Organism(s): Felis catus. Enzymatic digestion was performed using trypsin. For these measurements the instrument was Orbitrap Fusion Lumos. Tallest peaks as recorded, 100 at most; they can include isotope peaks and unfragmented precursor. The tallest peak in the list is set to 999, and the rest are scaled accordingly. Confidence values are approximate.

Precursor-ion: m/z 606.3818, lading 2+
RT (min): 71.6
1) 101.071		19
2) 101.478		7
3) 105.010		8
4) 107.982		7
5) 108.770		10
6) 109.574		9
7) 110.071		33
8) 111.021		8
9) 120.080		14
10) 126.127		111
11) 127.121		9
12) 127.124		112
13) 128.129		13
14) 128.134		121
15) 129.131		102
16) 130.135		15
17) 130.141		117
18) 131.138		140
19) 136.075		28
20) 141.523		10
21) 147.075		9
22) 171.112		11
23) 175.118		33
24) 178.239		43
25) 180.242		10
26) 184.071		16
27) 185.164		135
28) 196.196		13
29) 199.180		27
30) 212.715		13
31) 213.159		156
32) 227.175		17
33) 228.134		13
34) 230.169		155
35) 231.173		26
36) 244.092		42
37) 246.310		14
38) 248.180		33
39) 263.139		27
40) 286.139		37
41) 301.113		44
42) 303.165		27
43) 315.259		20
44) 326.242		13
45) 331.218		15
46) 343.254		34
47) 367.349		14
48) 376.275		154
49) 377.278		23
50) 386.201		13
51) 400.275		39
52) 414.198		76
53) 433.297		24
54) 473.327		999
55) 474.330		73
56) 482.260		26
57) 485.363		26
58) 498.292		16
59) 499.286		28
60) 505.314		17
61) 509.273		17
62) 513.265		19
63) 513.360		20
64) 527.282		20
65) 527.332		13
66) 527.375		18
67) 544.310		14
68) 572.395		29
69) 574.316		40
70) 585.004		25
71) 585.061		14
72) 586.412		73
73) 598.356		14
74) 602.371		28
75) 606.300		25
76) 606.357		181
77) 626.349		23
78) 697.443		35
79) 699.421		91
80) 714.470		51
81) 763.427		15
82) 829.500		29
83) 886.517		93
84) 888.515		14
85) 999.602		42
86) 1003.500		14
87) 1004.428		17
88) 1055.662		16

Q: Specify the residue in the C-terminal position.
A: K = lysine.

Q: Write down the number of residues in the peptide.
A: Residue count: 9.

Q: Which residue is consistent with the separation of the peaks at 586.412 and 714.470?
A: Gap: 128.058 | Match: glutamine (Q) | Residue mass: 128.059

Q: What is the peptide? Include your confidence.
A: VLLGDQIPK(+229.16)
Match confidence: firm
Other candidates: none

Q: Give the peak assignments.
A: 101.071 is Imm-Q; 126.127 is tag reporter; 127.121 is tag reporter; 127.124 is tag reporter; 128.129 is tag reporter; 128.134 is tag reporter; 129.131 is tag reporter; 130.135 is tag reporter; 130.141 is tag reporter; 131.138 is tag reporter; 171.112 is int. LG; 185.164 is a2; 199.180 is int. LL-CO; 213.159 is b2; 227.175 is int. LL; 230.169 is intact tag; 231.173 is intact tag isotope; 244.092 is int. DQ; 286.139 is int. LGD; 301.113 is int. GDQ; 326.242 is b3; 376.275 is y1; 377.278 is y1 isotope; 414.198 is int. LGDQ; 473.327 is y2; 474.330 is y2 isotope; 498.292 is b5; 586.412 is y3; 598.356 is a6; 626.349 is b6; 697.443 is y4-NH3; 714.470 is y4; 829.500 is y5; 886.517 is y6; 999.602 is y7

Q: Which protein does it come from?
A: Proteasome subunit beta (PSMB6, A0ABI7ZXE7), residues 222 to 230.